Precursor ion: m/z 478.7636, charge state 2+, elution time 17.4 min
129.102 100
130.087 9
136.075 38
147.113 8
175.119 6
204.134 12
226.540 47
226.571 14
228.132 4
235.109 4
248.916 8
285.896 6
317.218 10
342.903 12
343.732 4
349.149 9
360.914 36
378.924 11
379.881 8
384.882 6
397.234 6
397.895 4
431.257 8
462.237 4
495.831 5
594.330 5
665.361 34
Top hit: YKAYNLGK - firm, 99%
PTMs: none
Formula: C45H69N11O12
Mass error: -0.1 ppm
Bonds covered: 7 of 7
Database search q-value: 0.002
Protein match: NAD-dependent epimerase/dehydratase domain-containing protein (FOMPIDRAFT_1028703, S8EEI0)
Neutral mass: 955.513 Da
Stretches of unproven order: none
Annotation: y(1)+ (147.113) | y(2)+ (204.134) | y(3)+ (317.218) | y(4)+ (431.257) | y(5)+ (594.330) | y(6)+ (665.361) | y(7)++ (397.234) | y(1)-H2O+ (129.102) | y(1)-NH3+ (130.087) | internal AYN (349.149) | internal AYNL (462.237) | imm Y (136.075)

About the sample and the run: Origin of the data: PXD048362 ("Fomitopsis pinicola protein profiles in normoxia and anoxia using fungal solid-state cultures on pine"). The sample was prepared from Fomitopsis pinicola. Peptides were produced with trypsin as the protease. Mass spectrometer: Orbitrap Exploris 480.